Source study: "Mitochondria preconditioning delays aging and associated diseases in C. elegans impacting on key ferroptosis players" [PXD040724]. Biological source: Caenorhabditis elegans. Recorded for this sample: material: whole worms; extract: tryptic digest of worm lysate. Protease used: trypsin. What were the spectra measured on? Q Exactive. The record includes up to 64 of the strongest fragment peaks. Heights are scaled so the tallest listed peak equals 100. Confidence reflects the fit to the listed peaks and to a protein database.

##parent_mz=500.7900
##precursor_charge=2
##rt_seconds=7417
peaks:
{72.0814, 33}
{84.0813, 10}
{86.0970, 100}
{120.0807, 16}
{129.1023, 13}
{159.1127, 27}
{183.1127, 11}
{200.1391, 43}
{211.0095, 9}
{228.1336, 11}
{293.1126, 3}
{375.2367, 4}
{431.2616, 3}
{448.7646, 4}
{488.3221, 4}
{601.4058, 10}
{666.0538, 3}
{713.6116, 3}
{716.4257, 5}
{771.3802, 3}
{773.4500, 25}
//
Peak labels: 375.24 = y3, 488.32 = y4, 601.41 = y5, 716.43 = y6, 773.45 = y7, 228.13 = b2, 200.14 = a2, 86.10 = Imm-L/I
Likeliest peptide: NLGDLLSLR, probability 75%; NLDGLVKNK, probability 20%
Neutral mass: 999.565 Da